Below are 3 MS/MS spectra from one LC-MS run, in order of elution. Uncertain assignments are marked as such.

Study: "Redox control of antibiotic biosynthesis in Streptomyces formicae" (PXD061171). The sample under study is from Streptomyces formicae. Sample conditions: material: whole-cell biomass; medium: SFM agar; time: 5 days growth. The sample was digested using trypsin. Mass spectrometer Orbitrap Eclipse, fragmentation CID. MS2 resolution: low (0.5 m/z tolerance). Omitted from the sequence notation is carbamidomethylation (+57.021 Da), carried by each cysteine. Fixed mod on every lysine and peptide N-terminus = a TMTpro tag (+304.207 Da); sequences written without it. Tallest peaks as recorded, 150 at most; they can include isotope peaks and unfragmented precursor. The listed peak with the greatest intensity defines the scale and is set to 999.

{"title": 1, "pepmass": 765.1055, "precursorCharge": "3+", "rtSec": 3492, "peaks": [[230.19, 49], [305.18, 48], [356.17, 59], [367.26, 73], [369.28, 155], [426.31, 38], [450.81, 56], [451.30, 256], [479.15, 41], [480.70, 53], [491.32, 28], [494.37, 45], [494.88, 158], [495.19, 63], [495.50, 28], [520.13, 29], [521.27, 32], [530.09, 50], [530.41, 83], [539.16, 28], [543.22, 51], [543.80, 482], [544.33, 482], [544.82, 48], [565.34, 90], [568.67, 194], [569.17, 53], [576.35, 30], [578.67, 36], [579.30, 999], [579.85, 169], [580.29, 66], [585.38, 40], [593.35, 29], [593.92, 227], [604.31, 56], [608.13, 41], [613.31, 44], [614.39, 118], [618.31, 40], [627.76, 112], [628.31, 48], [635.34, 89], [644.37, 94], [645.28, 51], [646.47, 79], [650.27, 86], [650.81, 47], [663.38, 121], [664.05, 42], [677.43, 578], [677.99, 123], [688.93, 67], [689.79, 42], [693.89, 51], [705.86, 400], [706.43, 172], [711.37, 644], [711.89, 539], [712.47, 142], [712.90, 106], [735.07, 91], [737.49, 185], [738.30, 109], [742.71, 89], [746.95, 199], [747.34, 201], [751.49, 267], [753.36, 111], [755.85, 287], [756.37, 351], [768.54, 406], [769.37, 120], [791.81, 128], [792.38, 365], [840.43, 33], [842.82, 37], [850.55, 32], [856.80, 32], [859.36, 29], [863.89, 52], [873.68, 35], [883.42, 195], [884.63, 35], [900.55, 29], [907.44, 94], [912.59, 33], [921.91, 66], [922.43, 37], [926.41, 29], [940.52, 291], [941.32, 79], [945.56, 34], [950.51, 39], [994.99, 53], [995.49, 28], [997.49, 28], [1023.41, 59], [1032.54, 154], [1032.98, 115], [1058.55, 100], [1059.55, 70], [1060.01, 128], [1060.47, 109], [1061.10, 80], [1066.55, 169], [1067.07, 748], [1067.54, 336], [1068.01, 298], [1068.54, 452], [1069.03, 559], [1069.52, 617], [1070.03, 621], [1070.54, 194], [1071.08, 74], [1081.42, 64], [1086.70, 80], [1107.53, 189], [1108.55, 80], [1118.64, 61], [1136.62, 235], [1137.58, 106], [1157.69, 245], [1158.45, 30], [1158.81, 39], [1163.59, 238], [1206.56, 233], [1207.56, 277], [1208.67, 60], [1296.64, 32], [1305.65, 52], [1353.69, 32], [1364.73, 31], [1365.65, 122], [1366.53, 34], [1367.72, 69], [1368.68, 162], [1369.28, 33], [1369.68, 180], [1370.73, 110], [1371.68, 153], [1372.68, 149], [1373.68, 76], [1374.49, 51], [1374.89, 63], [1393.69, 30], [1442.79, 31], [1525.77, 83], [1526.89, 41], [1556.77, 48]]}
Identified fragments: 369.28 b1^2, 450.81 b2^2, 451.30 y1, 543.80 b4^2, 568.67 y8^2, 579.30 b5^2, 604.31 y9^2, 614.39 y2, 627.76 b6^2, 677.43 b7^2, 705.86 b8^2, 711.37 y3, 737.49 b1, 738.30 b1 iso1, 768.54 y4, 769.37 y4 iso1, 792.38 b10^2, 840.43 b11^2, 883.42 y5, 900.55 b2, 940.52 y6, 941.32 y6 iso1, 1068.54 b4-18, 1086.70 b4, 1136.62 y8, 1137.58 y8 iso1, 1157.69 b5, 1207.56 y9, 1208.67 y9 iso1, 1393.69 y11, 1525.77 b9, 1526.89 b9 iso1, 1556.77 y12
First choice: KYGEAPVGN(deam)GPYK, 98%
Order taken from the database: G3-E4

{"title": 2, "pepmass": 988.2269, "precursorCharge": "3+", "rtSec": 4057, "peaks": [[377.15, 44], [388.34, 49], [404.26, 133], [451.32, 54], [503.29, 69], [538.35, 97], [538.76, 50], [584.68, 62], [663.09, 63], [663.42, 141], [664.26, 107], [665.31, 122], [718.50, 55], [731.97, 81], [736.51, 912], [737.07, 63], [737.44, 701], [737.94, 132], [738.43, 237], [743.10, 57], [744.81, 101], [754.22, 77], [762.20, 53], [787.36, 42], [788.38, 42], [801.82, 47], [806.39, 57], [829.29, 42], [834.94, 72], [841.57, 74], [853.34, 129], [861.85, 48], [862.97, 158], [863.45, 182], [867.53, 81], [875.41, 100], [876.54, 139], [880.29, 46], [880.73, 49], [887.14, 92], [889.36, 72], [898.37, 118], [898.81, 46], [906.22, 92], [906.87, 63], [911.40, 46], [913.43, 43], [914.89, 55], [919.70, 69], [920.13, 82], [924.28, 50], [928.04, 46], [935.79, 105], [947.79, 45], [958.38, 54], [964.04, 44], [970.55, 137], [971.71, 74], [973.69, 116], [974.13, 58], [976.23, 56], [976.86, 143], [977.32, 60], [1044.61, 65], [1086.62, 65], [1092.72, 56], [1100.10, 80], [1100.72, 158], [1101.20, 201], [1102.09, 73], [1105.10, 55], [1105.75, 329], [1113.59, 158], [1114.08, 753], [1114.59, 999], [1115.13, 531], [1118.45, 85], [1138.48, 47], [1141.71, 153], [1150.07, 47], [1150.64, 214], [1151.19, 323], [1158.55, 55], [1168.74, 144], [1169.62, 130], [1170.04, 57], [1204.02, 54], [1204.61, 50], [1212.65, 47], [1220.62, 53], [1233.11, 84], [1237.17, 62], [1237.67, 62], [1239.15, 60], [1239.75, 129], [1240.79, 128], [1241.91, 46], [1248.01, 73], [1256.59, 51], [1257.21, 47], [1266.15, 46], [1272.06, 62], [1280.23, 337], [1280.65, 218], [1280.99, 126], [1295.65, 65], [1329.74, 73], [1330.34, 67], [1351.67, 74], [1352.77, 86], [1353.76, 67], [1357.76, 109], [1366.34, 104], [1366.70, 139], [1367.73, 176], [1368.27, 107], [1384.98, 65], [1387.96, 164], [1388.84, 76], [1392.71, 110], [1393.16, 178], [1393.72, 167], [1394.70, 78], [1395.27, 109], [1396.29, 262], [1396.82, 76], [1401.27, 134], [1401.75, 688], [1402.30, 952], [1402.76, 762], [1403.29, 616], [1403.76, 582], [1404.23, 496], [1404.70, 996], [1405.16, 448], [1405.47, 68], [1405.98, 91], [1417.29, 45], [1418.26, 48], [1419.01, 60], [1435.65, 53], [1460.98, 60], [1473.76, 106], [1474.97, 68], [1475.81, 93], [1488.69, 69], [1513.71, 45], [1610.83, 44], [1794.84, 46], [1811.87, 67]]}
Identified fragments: 404.26 b1, 451.32 y1, 538.35 y2, 663.42 b4, 718.50 y4-18, 736.51 y4, 744.81 b12^2, 788.38 b13^2, 863.45 y11^2, 875.41 b6, 920.13 y12^2, 1100.72 y15^2, 1114.08 b16^2, 1150.64 y16^2 or y5-18, 1168.74 y5, 1169.62 y5 iso1, 1212.65 b18^2, 1220.62 b9-17, 1237.67 b9, 1239.75 y6, 1351.67 b11, 1473.76 y8, 1488.69 b12, 1610.83 y9
First choice: VSGDVLTFNGGHSFAKPTSK with an M+1 precursor, 95%
Order taken from the database: S2-D4, T7-F8, P17-T18

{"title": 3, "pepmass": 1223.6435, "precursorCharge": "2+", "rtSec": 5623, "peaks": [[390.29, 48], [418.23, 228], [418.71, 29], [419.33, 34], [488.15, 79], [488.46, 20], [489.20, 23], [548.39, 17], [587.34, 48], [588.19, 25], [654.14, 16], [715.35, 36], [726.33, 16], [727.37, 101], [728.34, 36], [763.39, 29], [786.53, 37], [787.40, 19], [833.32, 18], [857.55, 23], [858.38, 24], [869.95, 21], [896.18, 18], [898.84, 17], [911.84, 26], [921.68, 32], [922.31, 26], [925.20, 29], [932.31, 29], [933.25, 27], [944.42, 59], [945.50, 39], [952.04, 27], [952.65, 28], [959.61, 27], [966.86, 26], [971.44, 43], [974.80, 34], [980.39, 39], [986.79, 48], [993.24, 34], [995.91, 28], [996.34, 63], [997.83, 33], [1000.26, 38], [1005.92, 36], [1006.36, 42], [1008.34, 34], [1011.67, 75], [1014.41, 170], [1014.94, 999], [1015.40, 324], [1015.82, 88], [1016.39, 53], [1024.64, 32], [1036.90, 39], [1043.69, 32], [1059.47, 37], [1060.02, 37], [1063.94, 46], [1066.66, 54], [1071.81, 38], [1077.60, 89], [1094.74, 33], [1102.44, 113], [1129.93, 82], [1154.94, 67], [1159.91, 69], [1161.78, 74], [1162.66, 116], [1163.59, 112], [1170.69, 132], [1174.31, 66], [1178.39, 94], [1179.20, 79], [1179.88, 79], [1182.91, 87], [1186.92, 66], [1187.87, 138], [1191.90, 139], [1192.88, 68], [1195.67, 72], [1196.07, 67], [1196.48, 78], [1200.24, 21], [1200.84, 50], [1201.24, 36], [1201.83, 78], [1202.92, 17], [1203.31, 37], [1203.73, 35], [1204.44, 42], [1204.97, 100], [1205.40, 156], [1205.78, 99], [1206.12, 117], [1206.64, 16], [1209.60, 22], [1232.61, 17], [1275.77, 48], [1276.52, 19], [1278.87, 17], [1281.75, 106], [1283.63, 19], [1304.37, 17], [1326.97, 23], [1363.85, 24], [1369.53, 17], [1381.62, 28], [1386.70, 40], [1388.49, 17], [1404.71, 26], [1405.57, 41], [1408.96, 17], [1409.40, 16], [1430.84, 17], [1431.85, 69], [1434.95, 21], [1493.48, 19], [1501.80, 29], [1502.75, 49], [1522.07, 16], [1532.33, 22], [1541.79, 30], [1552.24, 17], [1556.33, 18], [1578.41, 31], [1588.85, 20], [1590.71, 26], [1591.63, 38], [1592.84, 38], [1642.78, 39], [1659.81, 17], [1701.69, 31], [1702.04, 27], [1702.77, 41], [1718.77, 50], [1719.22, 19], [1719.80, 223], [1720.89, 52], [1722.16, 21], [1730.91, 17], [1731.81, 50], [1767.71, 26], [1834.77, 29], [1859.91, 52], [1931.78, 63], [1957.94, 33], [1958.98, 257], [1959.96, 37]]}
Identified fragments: 390.29 a1, 418.23 b1, 488.15 y4, 587.34 y5, 715.35 y6, 727.37 b4, 728.34 b4 iso1, 857.55 y8, 944.42 y9, 945.50 y9 iso1, 1014.94 y18^2, 1015.40 y10, 1162.66 y11, 1386.70 y13-18, 1404.71 y13, 1431.85 b9, 1502.75 b10, 1590.71 y14, 1642.78 b12-18, 1701.69 y15-18, 1702.77 y15-17, 1719.80 y15, 1720.89 y15 iso1, 1731.81 b13, 1834.77 y16, 1859.91 b14, 1931.78 y17, 1958.98 b15, 1959.96 b15 iso1
First choice: LPPDQ(deam)WELFASAAQVPESR, 55% or LPPDQWELFASAAQVPESR with an M+1 precursor, 35%
A deamidated peptide is hard to tell from a heavier isotope of the unmodified one.